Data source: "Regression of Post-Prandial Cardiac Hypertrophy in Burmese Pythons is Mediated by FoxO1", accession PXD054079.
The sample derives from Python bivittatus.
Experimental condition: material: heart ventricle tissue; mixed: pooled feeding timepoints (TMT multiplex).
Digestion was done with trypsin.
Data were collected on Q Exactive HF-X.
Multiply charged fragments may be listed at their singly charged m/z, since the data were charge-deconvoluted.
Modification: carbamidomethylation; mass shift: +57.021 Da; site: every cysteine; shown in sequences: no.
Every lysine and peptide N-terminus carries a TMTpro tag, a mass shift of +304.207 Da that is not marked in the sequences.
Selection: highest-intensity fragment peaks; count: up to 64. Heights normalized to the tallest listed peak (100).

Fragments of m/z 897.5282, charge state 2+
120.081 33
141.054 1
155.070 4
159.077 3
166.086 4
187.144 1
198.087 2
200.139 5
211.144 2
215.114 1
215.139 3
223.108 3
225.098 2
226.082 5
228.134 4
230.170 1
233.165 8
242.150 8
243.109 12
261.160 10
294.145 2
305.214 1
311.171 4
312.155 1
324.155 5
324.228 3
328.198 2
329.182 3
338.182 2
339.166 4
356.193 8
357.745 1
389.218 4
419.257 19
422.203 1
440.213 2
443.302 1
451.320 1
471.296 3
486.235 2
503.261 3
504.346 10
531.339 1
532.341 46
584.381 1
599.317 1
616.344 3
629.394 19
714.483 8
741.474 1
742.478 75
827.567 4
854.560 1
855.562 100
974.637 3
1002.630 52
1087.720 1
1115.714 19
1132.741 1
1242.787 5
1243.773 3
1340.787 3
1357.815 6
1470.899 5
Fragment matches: 166.086: y(1), 223.108: y(2), 324.155: y(3), 419.257: b(1), 532.341: b(2), 629.394: b(3), 742.478: b(4), 855.562: b(5), 1002.630: b(6), 1115.714: b(7), 1243.773: b(8), 1357.815: b(9), 1470.899: b(10), 1340.787: b(9)-NH3, 504.346: a(2), 714.483: a(4), 827.567: a(5), 974.637: a(6), 1087.720: a(7), 159.077: internal TG, 187.144: internal IT-CO, 200.139: internal NI-CO, 211.144: internal IP, 215.114: internal QN-CO, 215.139: internal IT, 228.134: internal NI, 233.165: internal IF-CO, 242.150: internal LQ, 243.109: internal QN, 261.160: internal IF, 311.171: internal NIT-H2O, 324.228: internal IPI, 329.182: internal NIT, 356.193: internal LQN, 389.218: internal FLQ, 471.296: internal PIIF, 503.261: internal FLQN, 584.381: internal PIIFL, 120.081: imm F, 305.214: cleaved tag
Leading candidate: NIPIIFLQNITGF
Confidence: 0.99
Alternatives: n/a
Formula: C80[13C]7H137N17[15N]2O21
Theoretical neutral mass: 1793.0412 Da
Mass error: +0.4 ppm
Matched intensity: 91%
Bond coverage: 12 of 12
Protein's organism: Python bivittatus
Measured neutral mass: 1793.042 Da
Order not fixed by the main ion series: none